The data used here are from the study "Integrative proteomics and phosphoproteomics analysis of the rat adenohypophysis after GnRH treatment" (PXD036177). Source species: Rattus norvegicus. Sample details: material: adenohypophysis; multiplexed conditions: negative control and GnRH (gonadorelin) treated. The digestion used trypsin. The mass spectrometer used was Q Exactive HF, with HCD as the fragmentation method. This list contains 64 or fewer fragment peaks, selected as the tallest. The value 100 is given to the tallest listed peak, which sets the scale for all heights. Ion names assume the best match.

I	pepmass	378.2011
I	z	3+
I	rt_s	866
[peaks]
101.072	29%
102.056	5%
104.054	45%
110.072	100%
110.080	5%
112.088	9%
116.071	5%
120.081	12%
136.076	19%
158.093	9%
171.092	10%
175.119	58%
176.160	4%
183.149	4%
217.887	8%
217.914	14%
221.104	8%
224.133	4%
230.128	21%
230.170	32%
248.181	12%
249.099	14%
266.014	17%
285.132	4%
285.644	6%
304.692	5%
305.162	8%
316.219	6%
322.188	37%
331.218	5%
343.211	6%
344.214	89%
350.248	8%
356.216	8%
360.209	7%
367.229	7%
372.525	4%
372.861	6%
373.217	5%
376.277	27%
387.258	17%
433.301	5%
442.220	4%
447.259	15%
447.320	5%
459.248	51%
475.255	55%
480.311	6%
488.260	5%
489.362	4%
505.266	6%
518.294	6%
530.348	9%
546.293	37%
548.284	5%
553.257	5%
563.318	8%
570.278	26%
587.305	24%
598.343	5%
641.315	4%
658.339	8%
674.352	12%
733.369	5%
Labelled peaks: 175.12 [y1+] | 322.19 [y2+] | 459.25 [y3+] | 230.13 [y3++] | 587.31 [y4+] | 658.34 [y5+] | 344.21 [b1+] | 475.26 [b2+] | 546.29 [b3+] | 674.35 [b4+] | 158.09 [y1-NH3+] | 305.16 [y2-NH3+] | 442.22 [y3-NH3+] | 570.28 [y4-NH3+] | 285.64 [y4-NH3++] | 641.32 [y5-NH3+] | 316.22 [a1+] | 447.26 [a2+] | 518.29 [a3+] | 372.53 [p-NH3+++] | 101.07 [imm. Q] | 104.05 [imm. M] | 110.07 [imm. H] | 112.09 [imm. R-NH3] | 120.08 [imm. F] | 230.17 [cleaved tag]
Possible identities:
1) (+229.16)-NMAQHFR: confident
Modified residues: a TMT 6/10/11-plex tag on the N-terminus | Theoretical neutral mass: 1131.5810 Da | Error: +0.4 ppm | Explained intensity: 70% | Backbone bonds with an ion: 6 of 6 | Protein match: 1-phosphatidylinositol 4,5-bisphosphate phosphodiesterase gamma-1 (Plcg1, P10686)